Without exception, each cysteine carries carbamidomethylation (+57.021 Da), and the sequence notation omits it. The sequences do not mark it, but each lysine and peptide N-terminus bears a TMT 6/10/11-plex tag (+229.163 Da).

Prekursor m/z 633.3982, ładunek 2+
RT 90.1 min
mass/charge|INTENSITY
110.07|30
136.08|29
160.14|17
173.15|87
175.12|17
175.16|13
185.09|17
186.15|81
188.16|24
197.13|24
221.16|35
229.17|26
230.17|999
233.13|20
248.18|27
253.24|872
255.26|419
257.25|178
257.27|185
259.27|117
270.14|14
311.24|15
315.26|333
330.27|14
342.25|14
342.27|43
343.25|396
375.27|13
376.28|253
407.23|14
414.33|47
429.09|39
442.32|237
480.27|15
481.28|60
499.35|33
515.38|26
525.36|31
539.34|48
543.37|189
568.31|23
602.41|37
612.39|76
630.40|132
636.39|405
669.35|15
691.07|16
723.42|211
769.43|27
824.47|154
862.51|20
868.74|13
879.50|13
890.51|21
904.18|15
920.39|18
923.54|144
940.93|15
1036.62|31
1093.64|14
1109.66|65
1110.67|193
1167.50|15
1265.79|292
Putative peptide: IVTSPYK (secure)
PTMs: only the fixed ones | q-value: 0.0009 | Protein match: Complement C3-like (A0A3Q2EAS2) | Protein's organism: Cyprinodon variegatus | Residues the ladder does not order: none
Fragment annotation:
376.28,y1 +K
539.34,y2 +Y
636.39,y3 +P
723.42,y4 +S
824.47,y5 +T
923.54,y6 +V
343.25,b1 +I
442.32,b2 +V
543.37,b3 +T
630.40,b4 +S
890.51,b6 +PY
525.36,b3-H2O
612.39,b4-H2O
315.26,a1
414.33,a2
515.38,a3
602.41,a4
1265.79,precursor
136.08,imm Y
230.17,tag ion

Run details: Sample: Cyprinodon variegatus. Sample details: run type: fraction series; material: liver; sex: male; TMT mix: 5 ethinyl estradiol 100 ng/L pools and 5 solvent control (DMSO) pools; time: 7 days exposure. Digestion of the proteins employed trypsin. The instrument in this experiment was LTQ Orbitrap Elite.